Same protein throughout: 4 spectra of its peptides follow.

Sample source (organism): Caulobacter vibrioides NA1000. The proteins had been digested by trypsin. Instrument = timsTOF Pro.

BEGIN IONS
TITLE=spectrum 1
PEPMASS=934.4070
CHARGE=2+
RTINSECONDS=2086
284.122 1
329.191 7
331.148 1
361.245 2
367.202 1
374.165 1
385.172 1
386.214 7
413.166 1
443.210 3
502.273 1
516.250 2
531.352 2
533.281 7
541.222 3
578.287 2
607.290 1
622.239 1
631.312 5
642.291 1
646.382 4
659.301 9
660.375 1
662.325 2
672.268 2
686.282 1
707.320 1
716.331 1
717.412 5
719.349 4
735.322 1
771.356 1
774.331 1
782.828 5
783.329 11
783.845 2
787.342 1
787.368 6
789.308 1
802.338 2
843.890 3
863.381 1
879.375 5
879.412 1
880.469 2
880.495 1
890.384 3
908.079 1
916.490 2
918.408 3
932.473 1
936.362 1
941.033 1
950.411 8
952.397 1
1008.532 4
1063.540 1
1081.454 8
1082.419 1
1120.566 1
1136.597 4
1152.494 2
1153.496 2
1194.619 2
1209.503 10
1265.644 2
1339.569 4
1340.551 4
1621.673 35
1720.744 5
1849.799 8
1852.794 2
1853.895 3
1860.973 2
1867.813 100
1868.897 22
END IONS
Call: FVGPEEGAMAC[+57.0215]GEFGPGR [confident]
Fragment annotation: 1867.81 is prec+; 1621.67 is y16+; 1209.50 is y12+; 659.30 is b6+; 1081.45 is y10+; 950.41 is y9+; 533.28 is y5+; 329.19 is y3+; 386.21 is y4+; 787.37 is b8+; 1720.74 is y17+; 879.38 is y8+; 631.31 is a6+; 782.83 is y15++; 719.35 is y7+; 541.22 is y10++; 918.41 is b9+; 516.25 is y5-NH3+; 802.34 is y16-H2O++; 662.33 is y6+; 1152.49 is y11+; 284.12 is internal GPE; 716.33 is b7+; 413.17 is internal GPEE

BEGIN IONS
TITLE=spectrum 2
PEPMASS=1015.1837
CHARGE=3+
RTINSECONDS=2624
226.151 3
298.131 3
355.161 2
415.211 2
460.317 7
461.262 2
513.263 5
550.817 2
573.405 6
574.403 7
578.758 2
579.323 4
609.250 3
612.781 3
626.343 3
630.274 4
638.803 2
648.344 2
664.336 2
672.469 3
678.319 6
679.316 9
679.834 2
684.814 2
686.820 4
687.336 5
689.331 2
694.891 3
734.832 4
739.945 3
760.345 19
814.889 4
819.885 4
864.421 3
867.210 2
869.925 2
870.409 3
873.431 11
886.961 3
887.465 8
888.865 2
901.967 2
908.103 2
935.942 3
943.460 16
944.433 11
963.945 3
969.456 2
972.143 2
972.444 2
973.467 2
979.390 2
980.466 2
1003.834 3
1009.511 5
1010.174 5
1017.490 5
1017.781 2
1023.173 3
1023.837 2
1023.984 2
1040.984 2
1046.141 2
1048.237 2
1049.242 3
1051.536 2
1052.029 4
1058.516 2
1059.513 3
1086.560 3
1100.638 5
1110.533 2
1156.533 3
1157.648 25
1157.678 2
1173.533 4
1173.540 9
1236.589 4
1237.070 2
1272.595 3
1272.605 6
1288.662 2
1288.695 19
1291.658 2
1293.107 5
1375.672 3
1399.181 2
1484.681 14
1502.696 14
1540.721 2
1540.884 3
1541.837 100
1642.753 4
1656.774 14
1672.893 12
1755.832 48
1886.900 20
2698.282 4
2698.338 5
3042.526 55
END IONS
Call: KGC[+57.0215]DWIIANDVTEPGVMGGGENAVLLVTK [confident]
Fragment annotation: 1541.84 is y16+; 1755.83 is b16+; 1157.65 is y12+; 1886.90 is b17+; 1288.70 is y13+; 760.35 is b6+; 1484.68 is b13-H2O+; 1656.77 is b15+; 1502.70 is b13+; 873.43 is b7+; 460.32 is y4+; 573.41 is y5+; 1272.61 is b11+; 678.32 is b12-H2O++; 1100.64 is y11+; 2698.34 is y26+; 687.34 is b12++; 1009.51 is prec-NH3+++; 579.32 is y12++; 1173.53 is b10+; 819.89 is b15-H2O++; 963.95 is b18-NH3++; 672.47 is y6+; 578.76 is b10-NH3++; 869.93 is b16-NH3++; 972.44 is b18++; 1058.52 is b9+; 550.82 is y11++

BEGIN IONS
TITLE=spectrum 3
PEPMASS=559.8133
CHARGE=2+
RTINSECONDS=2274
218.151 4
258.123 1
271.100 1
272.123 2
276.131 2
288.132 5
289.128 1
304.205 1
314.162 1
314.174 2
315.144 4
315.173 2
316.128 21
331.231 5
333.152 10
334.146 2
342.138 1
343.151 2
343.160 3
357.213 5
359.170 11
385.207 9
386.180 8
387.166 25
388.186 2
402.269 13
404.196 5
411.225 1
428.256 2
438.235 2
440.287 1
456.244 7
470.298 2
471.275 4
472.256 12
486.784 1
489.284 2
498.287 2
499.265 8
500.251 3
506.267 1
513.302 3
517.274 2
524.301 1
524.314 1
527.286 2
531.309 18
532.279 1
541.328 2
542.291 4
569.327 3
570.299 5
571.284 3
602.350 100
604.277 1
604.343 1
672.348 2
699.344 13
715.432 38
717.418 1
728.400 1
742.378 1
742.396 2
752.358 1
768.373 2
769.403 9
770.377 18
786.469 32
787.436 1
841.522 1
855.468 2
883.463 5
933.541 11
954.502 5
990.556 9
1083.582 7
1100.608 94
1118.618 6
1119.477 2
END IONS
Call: QGFAIAEALAK [confident]
Fragment annotation: 602.35 is y6+; 715.43 is y7+; 786.47 is y8+; 387.17 is b4-NH3+; 316.13 is b3-NH3+; 531.31 is y5+; 770.38 is b8-H2O+; 699.34 is b7-H2O+; 402.27 is y4+; 933.54 is y9+; 333.15 is b3+; 385.21 is internal AIAE; 990.56 is y10+; 499.27 is b5-H2O+; 386.18 is b4-H2O+; 1118.62 is prec+; 404.20 is b4+; 883.46 is b9-H2O+; 954.50 is b10-H2O+; 331.23 is y3+; 570.30 is b6-H2O+; 315.14 is b3-H2O+; 218.15 is y2+; 500.25 is b5-NH3+; 571.28 is b6-NH3+; 513.30 is y5-H2O+; 517.27 is b5+; 272.12 is internal AEA; 276.13 is internal GFA; 486.78 is y10-H2O++

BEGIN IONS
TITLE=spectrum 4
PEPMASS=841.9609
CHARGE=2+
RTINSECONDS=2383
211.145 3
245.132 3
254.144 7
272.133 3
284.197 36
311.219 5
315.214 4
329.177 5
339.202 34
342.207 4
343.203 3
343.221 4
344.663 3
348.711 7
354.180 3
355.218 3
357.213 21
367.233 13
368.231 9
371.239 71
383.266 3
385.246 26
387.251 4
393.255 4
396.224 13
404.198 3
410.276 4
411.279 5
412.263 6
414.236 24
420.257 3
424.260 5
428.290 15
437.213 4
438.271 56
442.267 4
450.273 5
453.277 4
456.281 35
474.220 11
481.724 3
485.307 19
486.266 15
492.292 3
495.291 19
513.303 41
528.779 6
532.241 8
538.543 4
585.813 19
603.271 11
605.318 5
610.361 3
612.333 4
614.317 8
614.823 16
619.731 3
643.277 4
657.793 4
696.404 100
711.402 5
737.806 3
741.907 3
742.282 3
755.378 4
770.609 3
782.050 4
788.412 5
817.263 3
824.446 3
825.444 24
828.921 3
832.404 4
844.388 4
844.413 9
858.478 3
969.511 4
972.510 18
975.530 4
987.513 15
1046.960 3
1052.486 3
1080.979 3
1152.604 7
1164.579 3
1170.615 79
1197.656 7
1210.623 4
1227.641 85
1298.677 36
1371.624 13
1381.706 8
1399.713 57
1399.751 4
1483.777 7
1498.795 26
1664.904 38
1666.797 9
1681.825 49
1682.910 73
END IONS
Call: ALVTAGPTFEPIDPVR [confident]
Fragment annotation: 696.40 is y6+; 1227.64 is y11+; 1170.62 is y10+; 1682.91 is prec+; 371.24 is y3+; 1399.71 is y13+; 438.27 is b5-H2O+; 513.30 is b6+; 1298.68 is y12+; 284.20 is b3+; 456.28 is b5+; 385.25 is b4+; 1498.80 is y14+; 825.44 is y7+; 485.31 is a6+; 495.29 is b6-H2O+; 585.81 is y10++; 972.51 is y8+; 486.27 is y4+; 987.51 is b10+; 428.29 is a5+; 367.23 is b4-H2O+; 614.32 is y11++; 1381.71 is y13-H2O+; 1197.66 is b12+; 1152.60 is y10-H2O+; 528.78 is y9-NH3++; 605.32 is y11-H2O++; 711.40 is b8+; 969.51 is b10-H2O+; 1210.62 is y11-NH3+; 610.36 is b7+; 858.48 is b9+; 211.15 is internal PI

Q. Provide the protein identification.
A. Coenzyme A biosynthesis bifunctional protein CoaBC (coaBC, A0A0H3CEG5).

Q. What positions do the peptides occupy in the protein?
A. FVGPEEGAMACGEFGPGR (146-163), ALVTAGPTFEPIDPVR (191-206), QGFAIAEALAK (216-226), KGCDWIIANDVTEPGVMGGGENAVLLVTK (343-371).

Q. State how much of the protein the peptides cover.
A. Coverage: 74 of 398 residues, 19%.